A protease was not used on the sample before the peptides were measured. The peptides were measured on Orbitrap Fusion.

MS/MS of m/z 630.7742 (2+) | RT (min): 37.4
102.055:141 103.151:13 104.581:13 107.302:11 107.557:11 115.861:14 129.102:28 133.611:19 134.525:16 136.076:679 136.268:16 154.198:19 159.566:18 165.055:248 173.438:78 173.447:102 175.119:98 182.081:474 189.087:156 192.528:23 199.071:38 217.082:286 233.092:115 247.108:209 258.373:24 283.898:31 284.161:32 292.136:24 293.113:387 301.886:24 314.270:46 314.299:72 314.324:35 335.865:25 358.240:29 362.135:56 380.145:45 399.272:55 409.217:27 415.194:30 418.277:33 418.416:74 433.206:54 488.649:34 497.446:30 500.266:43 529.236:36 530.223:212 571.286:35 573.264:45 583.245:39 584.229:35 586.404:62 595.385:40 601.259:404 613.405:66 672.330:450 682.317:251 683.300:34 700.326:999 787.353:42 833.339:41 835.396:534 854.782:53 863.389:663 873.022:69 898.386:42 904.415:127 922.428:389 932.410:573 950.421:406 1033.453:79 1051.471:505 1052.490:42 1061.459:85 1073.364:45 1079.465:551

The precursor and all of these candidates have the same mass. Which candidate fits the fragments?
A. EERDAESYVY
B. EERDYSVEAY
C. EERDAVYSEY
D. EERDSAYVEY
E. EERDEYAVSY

EERDAVYSEY, option C.

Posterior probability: 99%
Assigned peaks: {"700.326": "b6", "136.076": "Imm-Y", "863.389": "b7", "932.410": "b8-H2O", "1079.465": "b9", "835.396": "a7", "1051.471": "a9", "182.081": "y1", "672.330": "a6", "950.421": "b8", "601.259": "b5", "922.428": "a8", "293.113": "y2-H2O", "217.082": "SE internal", "682.317": "b6-H2O", "530.223": "b4", "189.087": "SE-CO internal", "102.055": "a1", "1061.459": "b9-H2O", "380.145": "y3-H2O", "573.264": "a5", "583.245": "b5-H2O", "199.071": "SE-H2O internal", "584.229": "b5-NH3", "683.300": "b6-NH3", "415.194": "b3"}